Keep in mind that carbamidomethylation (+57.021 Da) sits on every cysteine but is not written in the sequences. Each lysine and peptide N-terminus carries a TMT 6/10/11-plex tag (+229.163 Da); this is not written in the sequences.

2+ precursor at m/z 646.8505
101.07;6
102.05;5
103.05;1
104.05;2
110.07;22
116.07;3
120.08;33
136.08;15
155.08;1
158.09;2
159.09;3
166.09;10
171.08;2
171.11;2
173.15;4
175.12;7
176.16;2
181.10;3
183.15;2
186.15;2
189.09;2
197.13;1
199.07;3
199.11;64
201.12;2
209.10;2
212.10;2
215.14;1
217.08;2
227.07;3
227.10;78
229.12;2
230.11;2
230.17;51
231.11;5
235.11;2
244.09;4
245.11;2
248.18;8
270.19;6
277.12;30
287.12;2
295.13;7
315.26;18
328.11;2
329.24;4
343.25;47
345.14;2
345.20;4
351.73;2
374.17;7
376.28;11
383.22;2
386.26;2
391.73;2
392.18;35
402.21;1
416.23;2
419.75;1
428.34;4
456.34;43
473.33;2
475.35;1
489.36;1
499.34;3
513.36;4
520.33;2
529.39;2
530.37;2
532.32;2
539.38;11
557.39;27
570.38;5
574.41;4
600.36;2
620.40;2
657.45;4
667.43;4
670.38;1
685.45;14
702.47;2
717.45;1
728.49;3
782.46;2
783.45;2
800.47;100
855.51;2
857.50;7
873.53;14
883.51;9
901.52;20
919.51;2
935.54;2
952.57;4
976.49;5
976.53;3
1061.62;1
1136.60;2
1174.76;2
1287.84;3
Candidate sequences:
  ILTQDTPEF, 99%
Monoisotopic mass: 1291.6863 Da
Precursor error: +0.1 ppm
Bond coverage: 8 of 8
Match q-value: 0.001
Species: Homo sapiens
Explained peaks: y1 at 166.09, y2 at 295.13, y3 at 392.18, b1 at 343.25, b2 at 456.34, b3 at 557.39, b4 at 685.45, b5 at 800.47, b6 at 901.52, y2-H2O at 277.12, y3-H2O at 374.17, b3-H2O at 539.38, b4-H2O at 667.43, b5-H2O at 782.46, b5-NH3 at 783.45, b6-H2O at 883.51, a1 at 315.26, a2 at 428.34, a3 at 529.39, a4 at 657.45, a6 at 873.53, internal-TP-CO at 171.11, internal-TP-H2O at 181.10, internal-DT-CO at 189.09, internal-LT-H2O at 197.13, internal-DT-H2O at 199.07, internal-TP at 199.11, internal-TQ-H2O at 212.10, internal-LT at 215.14, internal-DT at 217.08, internal-PE at 227.10, internal-TQ at 230.11, internal-QD at 244.09, internal-TQD at 345.14, imm. Q at 101.07, imm. E at 102.05, imm. F at 120.08, tag ion at 230.17

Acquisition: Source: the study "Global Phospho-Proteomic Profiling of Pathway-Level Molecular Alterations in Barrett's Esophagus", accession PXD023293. Material from Homo sapiens was analysed. Conditions of this sample: material: esophageal biopsy; multiplexed: Barrett's esophagus, paired adjacent normal and non-Barrett's control biopsies. The digest was prepared with trypsin. MS/MS acquired on Q Exactive HF-X. Peaks come from MaxQuant's processed lists, in which most multiply charged fragments are given as 1+.